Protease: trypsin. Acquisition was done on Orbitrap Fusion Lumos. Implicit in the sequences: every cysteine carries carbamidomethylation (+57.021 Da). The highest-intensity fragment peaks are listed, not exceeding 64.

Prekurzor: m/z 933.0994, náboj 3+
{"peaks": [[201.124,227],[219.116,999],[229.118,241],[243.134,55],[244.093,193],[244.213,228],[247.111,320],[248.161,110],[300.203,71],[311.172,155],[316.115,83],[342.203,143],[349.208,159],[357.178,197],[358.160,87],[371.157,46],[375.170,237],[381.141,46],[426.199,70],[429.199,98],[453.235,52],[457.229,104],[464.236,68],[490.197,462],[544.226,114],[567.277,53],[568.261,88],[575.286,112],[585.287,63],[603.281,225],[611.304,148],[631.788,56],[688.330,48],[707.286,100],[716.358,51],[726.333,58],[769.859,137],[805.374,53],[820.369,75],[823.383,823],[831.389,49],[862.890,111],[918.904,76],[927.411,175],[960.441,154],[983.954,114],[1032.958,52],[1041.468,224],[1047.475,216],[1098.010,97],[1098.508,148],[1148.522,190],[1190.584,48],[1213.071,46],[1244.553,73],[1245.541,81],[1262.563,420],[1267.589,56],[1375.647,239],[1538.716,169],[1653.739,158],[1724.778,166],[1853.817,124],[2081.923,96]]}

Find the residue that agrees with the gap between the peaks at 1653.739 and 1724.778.
It works out to 71.039, which fits alanine (A) (residue mass 71.037).

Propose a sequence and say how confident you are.
M(ox)VQDLIDIEADYINTSHPDFDTTK [secure, 99%]

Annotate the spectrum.
201.124 is int DL-CO, 219.116 is a2, 229.118 is int DL, 243.134 is int IE, 244.093 is int QD, 247.111 is b2, 248.161 is y2, 311.172 is b3-CH4SO, 316.115 is int EAD, 342.203 is int DLI, 349.208 is y3, 357.178 is int QDL, 358.160 is int DIE, 375.170 is b3, 426.199 is b4-CH4SO, 429.199 is int DIEA, 457.229 is int DLID, 464.236 is y4, 490.197 is b4, 575.286 is a5, 603.281 is b5, 611.304 is y5, 631.788 is y11^2, 688.330 is y12^2, 716.358 is b6, 726.333 is y6, 769.859 is y13^2, 805.374 is y7-H2O, 823.383 is y7, 831.389 is b7, 862.890 is y15^2, 918.904 is y16-NH3^2, 927.411 is y16^2, 960.441 is y8, 983.954 is y17^2, 1032.958 is y18-NH3^2, 1041.468 is y18^2, 1047.475 is y9, 1098.010 is y19^2, 1098.508 is y19^2 M+1, 1148.522 is y10, 1244.553 is y11-H2O, 1245.541 is y11-NH3, 1262.563 is y11, 1267.589 is y22-NH3^2, 1375.647 is y12, 1538.716 is y13, 1653.739 is y14, 1724.778 is y15, 1853.817 is y16, 2081.923 is y18

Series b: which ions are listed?
b2, b3, b4, b5, b6 and b7.

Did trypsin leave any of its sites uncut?
Missed sites: 0.

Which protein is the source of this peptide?
Dynamin-like protein (EHI_052740, C4M3R5), residues 467 to 490.